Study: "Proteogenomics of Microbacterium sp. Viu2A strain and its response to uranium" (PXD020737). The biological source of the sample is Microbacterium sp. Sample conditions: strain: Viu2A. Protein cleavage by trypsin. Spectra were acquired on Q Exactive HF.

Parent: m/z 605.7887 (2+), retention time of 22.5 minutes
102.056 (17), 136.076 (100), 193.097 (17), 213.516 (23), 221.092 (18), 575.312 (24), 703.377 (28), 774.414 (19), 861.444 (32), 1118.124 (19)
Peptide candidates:
#1 YGESAQAETVR (0.99)
Modified residues: none
Mass error: +0.2 ppm
Backbone bonds with an ion: 5 of 10
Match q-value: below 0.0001
Identified fragments:
102.056 17 immonium E
136.076 100 immonium Y
193.097 17 a2+
213.516 23 ?
221.092 18 b2+
575.312 24 y5+
703.377 28 y6+
774.414 19 y7+
861.444 32 y8+
1118.124 19 ?